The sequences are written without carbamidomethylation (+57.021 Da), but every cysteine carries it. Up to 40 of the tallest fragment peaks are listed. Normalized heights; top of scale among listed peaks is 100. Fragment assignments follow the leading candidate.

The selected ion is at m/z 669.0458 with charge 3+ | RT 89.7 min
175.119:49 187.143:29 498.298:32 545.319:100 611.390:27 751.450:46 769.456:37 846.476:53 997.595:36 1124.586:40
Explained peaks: 175.119 is y1; 498.298 is b4; 545.319 is y4; 611.390 is b5; 751.450 is b7-H2O; 769.456 is b7; 846.476 is y7
Proposed peptide: RVLEIGTLGGYSTIWLAR (85%); or another sequence or form (15%)
Formula: C92H149N25O25 | Neutral mass: 2004.116 Da | Order not fixed by the main ion series: R1-E4, G6-T7, L8-Y11, S12-I14, W15-A17

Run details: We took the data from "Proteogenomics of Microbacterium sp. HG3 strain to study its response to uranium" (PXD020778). Organism(s): Microbacterium sp. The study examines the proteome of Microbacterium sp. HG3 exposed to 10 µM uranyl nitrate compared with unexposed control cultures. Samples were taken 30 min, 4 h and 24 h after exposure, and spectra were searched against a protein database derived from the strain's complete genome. Sample conditions: strain: HG3. Proteolysis was carried out with trypsin. Spectrometer: Q Exactive HF.